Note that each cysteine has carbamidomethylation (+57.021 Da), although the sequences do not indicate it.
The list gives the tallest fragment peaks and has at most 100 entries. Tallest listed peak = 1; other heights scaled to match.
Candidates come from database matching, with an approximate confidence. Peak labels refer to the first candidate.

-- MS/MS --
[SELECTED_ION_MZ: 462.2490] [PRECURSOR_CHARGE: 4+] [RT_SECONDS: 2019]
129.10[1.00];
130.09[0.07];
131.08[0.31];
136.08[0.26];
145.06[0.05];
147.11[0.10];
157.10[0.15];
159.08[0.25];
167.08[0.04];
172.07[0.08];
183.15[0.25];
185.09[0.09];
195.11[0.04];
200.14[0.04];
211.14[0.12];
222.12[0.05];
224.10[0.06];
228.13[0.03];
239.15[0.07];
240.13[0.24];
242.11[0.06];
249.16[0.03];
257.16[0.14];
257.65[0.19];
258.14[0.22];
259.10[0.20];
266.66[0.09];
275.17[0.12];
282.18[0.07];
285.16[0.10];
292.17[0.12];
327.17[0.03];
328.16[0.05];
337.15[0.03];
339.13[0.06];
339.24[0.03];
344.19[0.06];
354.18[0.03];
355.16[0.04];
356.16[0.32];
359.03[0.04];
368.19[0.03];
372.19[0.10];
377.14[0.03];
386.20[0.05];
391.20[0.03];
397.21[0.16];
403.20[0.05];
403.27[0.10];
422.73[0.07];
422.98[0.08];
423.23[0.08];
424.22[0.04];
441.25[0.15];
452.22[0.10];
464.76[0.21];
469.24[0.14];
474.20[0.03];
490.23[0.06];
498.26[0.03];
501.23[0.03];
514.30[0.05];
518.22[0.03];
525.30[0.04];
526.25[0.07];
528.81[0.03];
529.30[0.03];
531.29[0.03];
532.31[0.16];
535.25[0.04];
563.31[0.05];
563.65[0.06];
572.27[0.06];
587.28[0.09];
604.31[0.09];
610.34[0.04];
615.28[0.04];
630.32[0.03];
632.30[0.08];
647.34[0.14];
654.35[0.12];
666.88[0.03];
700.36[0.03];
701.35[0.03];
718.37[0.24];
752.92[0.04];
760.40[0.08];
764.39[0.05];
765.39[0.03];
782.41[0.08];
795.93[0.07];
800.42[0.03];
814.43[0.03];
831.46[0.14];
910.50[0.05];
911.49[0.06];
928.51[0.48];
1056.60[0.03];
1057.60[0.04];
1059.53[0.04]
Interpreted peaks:
- 129.10: y1-H2O
- 130.09: y1-NH3
- 131.08: a2
- 136.08: immonium Y
- 147.11: y1
- 159.08: b2
- 224.10: int(PSG-H2O)
- 228.13: a3
- 242.11: int(PSG)
- 257.16: y2-H2O
- 257.65: y4-H2O(2+)
- 258.14: y2-NH3
- 259.10: int(SGN)
- 266.66: y4(2+)
- 275.17: y2
- 282.18: int(PLA)
- 285.16: int(GNL)
- 339.24: int(KPL)
- 356.16: int(PSGN)
- 368.19: int(EKQ-H2O)
- 372.19: int(SGNL)
- 386.20: int(EKQ)
- 391.20: int(NLY)
- 397.21: int(PLAD)
- 403.27: y3
- 422.73: y15(4+)
- 422.98: y15(4+) iso1
- 423.23: y15(4+) iso2
- 464.76: y8(2+)
- 469.24: int(PSGNL)
- 501.23: int(DEKQ)
- 514.30: y4-H2O
- 526.25: int(PLADE)
- 528.81: y9(2+)
- 529.30: y9(2+) iso1
- 532.31: y4
- 563.31: y15(3+)
- 563.65: y15(3+) iso1
- 610.34: y10(2+)
- 632.30: int(PSGNLY)
- 647.34: y5
- 654.35: int(PLADEK)
- 666.88: y11(2+)
- 700.36: y6-H2O
- 701.35: y6-NH3
- 718.37: y6
- 795.93: y14(2+)
- 814.43: y7-NH3
- 831.46: y7
- 910.50: y8-H2O
- 928.51: y8
- 1056.60: y9
- 1057.60: y9 iso1
Top hit: GTPSGNLYKPLADEKQK - 0.99
Modifications: none
Error: +2.0 ppm
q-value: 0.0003
Precursor neutral mass: 1844.967 Da
Order not fixed by the main ion series: G1-T2, S4-N6

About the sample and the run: organism=Bos taurus. The sample: material: commercial serum albumin preparation; commercial source: Merck-Sigma; extract: reduced, carbamidomethylated, trypsin digest. Proteolysis: trypsin. Acquisition: HCD on Q Exactive.